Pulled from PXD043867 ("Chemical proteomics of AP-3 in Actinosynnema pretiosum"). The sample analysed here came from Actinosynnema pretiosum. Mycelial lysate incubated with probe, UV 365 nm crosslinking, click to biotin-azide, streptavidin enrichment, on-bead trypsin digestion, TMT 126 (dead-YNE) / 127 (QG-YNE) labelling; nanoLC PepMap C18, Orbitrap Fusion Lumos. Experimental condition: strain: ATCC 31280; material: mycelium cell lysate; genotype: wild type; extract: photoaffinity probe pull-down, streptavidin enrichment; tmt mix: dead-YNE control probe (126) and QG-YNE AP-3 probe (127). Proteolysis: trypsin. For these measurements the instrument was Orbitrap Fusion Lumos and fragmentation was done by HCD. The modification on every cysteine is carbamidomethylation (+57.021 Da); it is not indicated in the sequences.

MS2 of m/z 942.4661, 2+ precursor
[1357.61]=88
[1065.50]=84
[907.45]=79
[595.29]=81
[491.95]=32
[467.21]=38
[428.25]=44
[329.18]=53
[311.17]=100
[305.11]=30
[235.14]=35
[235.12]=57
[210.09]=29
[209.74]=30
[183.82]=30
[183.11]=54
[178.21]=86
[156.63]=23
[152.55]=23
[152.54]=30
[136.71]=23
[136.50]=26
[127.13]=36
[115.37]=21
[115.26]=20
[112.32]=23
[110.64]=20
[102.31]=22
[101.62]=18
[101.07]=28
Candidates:
#1 VTQVVYEGTPNTPHEGR 0.90
Modifications: none | Elemental formula: C81H126N24O28 | Precursor mass error: +0.2 ppm | Share of listed intensity explained: 53% | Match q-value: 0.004 | Source protein: Acetyl-coenzyme A synthetase (acs, A0AA45L1I1) | Position in protein: 331-347 | Protein's organism: Actinosynnema pretiosum | Precursor neutral mass: 1882.918 Da
Fragment matches:
101.07 → Imm-Q
183.11 → b2-H2O
235.12 → internal PH
311.17 → b3-H2O
329.18 → b3
428.25 → b4
595.29 → y5
907.45 → y8
1065.50 → y10
1357.61 → y12